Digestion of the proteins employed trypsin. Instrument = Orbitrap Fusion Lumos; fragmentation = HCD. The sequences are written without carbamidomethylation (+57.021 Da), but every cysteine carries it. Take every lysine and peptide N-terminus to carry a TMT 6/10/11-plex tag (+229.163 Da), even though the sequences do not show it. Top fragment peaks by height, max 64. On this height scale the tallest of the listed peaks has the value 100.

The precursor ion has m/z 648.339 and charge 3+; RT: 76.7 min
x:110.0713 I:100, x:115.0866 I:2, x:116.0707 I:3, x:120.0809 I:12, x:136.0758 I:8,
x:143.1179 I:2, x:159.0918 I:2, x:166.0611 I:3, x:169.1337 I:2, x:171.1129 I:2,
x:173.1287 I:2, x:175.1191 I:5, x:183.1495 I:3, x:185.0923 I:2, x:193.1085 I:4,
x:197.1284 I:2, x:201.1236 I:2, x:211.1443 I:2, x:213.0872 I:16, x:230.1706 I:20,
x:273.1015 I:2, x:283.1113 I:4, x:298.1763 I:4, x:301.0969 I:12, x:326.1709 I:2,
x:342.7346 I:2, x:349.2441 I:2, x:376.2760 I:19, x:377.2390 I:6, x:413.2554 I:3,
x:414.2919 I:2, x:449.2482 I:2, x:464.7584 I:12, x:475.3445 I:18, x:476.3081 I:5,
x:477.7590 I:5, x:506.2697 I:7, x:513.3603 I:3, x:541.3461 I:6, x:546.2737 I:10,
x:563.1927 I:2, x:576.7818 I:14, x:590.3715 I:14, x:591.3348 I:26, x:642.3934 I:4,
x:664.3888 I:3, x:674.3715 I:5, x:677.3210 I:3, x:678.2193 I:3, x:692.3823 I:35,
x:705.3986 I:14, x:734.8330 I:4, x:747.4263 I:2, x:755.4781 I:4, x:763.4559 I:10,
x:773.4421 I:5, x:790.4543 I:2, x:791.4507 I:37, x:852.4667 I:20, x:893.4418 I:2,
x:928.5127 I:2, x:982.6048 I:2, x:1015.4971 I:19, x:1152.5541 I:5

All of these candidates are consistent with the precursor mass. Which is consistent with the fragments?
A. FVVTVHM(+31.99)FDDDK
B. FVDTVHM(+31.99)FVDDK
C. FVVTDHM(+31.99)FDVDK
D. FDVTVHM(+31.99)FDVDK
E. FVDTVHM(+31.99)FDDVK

The answer is E.

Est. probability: 0.90
Explained peaks: imm H = 110.0713, b5 = 791.4507, b4 = 692.3823, b3 = 591.3348, y5 = 852.4667, cleaved tag = 230.1706, y1 = 376.2760, y6 = 1015.4971, y2 = 475.3445, y7++ = 576.7818, y4 = 705.3986, y3 = 590.3715, imm F = 120.0809, b6++ = 464.7584, internal HM(+31.99) = 301.0969, a5 = 763.4559, b7++ = 546.2737, b1 = 377.2390, b5-H2O = 773.4421, b2 = 476.3081, y7 = 1152.5541, b4-H2O = 674.3715, b10++ = 734.8330, b9++ = 677.3210, a4 = 664.3888, internal TV = 201.1236, a1 = 349.2441, internal HM(+31.99)FD = 563.1927, b6 = 928.5127, internal HM(+31.99)-CO = 273.1015, internal TV-CO = 173.1287